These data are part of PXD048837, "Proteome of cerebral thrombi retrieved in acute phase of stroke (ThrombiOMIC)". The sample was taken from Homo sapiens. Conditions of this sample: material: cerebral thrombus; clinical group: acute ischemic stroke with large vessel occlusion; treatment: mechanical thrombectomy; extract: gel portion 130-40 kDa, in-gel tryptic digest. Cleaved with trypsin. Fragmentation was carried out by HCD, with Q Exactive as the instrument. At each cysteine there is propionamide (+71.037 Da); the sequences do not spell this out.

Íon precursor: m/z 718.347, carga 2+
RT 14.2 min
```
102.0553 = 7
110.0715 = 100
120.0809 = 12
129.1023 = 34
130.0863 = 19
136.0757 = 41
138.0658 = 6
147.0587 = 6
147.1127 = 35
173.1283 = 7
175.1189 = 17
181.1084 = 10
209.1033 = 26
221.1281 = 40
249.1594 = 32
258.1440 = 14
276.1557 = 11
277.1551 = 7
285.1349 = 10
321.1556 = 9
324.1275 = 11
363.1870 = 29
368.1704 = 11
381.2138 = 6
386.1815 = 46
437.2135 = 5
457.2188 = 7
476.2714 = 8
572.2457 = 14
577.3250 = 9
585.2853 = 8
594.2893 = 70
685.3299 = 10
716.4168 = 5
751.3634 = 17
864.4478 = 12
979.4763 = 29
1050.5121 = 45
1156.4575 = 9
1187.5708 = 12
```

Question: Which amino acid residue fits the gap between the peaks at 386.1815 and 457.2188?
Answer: Observed difference: 71.0373. Matching residue: alanine (A). Residue mass: 71.0371.

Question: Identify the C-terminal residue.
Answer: Lysine, symbol K.

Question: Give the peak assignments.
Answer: 147.1127 -> y1 +K; 276.1557 -> y2 +E; 363.1870 -> y3 +S; 476.2714 -> y4 +L; 751.3634 -> y6 +CT; 864.4478 -> y7 +I; 979.4763 -> y8 +D; 1050.5121 -> y9 +A; 1187.5708 -> y10 +H; 594.2893 -> y10^2+; 386.1815 -> b3 +TFH; 457.2188 -> b4 +A; 572.2457 -> b5 +D; 685.3299 -> b6 +I; 129.1023 -> y1-H2O; 130.0863 -> y1-NH3; 258.1440 -> y2-H2O; 585.2853 -> y10-H2O^2+; 368.1704 -> b3-H2O; 221.1281 -> a2; 181.1084 -> int(HA-CO); 209.1033 -> int(HA); 285.1349 -> int(FH); 324.1275 -> int(HAD); 437.2135 -> int(HADI); 102.0553 -> imm(E); 110.0715 -> imm(H); 120.0809 -> imm(F)

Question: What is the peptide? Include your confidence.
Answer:
1. TFHADICTLSEK, 99%

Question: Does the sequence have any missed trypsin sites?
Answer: Zero.

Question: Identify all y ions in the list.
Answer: y1, y2, y3, y4, y6, y7, y8, y9 and y10.

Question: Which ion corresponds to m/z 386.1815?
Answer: m/z 386.1815 is due to b3, that is, the first 3 residues (TFH), charge 1+.

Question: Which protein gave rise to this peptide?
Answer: Albumin (ALB, P02768), residues 532 to 543.